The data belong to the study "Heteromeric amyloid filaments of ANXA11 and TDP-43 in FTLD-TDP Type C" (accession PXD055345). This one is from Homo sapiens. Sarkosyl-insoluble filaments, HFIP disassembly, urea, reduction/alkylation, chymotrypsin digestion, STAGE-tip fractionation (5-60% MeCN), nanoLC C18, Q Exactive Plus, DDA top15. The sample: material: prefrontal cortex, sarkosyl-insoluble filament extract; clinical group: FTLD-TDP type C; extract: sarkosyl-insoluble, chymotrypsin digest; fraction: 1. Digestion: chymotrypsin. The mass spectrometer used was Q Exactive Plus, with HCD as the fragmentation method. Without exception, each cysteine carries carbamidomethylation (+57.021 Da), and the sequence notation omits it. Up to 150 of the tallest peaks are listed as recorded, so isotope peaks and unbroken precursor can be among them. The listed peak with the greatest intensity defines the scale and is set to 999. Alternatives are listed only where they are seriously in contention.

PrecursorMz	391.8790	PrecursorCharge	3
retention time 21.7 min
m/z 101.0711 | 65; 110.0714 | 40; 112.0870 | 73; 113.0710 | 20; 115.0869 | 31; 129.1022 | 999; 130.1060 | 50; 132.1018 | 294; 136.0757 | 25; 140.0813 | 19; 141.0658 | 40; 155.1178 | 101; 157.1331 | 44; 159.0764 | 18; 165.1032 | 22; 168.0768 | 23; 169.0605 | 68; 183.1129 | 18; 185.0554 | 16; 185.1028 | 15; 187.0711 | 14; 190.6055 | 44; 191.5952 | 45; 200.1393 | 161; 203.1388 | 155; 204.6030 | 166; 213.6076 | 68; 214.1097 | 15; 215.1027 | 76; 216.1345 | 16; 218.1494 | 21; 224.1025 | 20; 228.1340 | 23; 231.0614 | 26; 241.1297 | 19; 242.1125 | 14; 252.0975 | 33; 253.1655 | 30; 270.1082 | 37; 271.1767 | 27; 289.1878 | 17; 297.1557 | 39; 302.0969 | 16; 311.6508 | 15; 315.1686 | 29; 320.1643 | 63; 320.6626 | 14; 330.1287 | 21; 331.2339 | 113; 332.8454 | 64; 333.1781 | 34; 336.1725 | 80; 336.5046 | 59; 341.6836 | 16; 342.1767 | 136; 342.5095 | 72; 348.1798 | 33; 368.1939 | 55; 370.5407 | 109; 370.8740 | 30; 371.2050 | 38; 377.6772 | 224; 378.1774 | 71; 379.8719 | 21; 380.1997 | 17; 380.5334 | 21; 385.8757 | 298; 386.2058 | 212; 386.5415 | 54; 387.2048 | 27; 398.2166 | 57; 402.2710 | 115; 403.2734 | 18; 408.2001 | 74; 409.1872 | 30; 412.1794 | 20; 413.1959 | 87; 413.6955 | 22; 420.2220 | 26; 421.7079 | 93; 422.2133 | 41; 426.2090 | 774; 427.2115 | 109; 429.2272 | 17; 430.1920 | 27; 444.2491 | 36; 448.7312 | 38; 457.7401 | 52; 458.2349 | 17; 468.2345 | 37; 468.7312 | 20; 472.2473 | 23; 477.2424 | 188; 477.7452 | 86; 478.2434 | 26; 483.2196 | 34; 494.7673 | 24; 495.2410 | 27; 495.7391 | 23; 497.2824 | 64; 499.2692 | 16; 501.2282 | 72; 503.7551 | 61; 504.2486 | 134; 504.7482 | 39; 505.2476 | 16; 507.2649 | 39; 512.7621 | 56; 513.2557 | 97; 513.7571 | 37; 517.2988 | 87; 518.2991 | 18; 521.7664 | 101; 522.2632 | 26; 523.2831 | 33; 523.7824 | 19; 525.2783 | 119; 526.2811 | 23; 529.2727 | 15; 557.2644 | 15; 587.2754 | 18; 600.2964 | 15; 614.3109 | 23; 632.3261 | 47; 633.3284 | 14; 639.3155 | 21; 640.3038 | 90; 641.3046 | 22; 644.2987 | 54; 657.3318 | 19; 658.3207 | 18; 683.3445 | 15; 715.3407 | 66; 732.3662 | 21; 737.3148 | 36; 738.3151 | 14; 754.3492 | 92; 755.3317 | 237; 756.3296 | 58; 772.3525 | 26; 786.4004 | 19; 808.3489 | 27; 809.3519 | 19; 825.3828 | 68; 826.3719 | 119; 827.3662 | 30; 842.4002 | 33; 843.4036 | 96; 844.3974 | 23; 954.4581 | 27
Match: QGTRVDDAKAL
Conf.: high, 99%
Mods: none; Formula: C48H84N16O18; Calculated monoisotopic mass: 1172.6149 Da; Mass error: +0.2 ppm; Share of listed intensity explained: 56%; Backbone bonds with an ion: 9 of 10; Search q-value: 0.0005; Organism: Homo sapiens; Observed mass: 1172.615 Da; Order not shown by the fragments: R4-V5
Identified fragments: a1+ 101.07, imm(R-NH3) 112.09, y1+ 132.10, internal GT-H2O 141.07, internal GT 159.08, b2-H2O+ 168.08, b2-NH3+ 169.06, internal DA 187.07, internal AK 200.14, y2+ 203.14, b4-NH3++ 213.61, b4-NH3++ isotope 214.11, internal VD 215.10, internal DD 231.06, b3-NH3+ 270.11, internal AKA 271.18, internal DDA 302.10, internal DAK 315.17, b6-H2O++ 320.16, b6-H2O++ isotope 320.66, internal VDD 330.13, y3+ 331.23, internal RVD 371.21, b7-H2O++ 377.68, b7-H2O++ isotope 378.18, parent-H2O+++ 385.88, internal DAKA 386.21, y4+ 402.27, y4+ isotope 403.27, b8-H2O++ 413.20, b8-H2O++ isotope 413.70, b4-NH3+ 426.21, b4-NH3+ isotope 427.21, internal DDAK 430.19, y8++ 444.25, b9-H2O++ 477.24, b9-H2O++ isotope 477.75, b9-H2O++ 2nd isotope 478.24, y9++ 494.77, b10-H2O++ 512.76, b10-NH3++ 513.26, b10-NH3++ isotope 513.76, y5+ 517.30, y5+ isotope 518.30, b10++ 521.77, b10++ isotope 522.26, y10++ 523.28, y10++ isotope 523.78, b5-NH3+ 525.28, b5-NH3+ isotope 526.28, y6-H2O+ 614.31, y6+ 632.33, y6+ isotope 633.33, b6-H2O+ 639.32, b6-NH3+ 640.30, b6-NH3+ isotope 641.30, b6+ 657.33, b7-H2O+ 754.35, b7-NH3+ 755.33, b7-NH3+ isotope 756.33, b7+ 772.35, b8-H2O+ 825.38, b8-NH3+ 826.37, b8+ 843.40, b9-NH3+ 954.46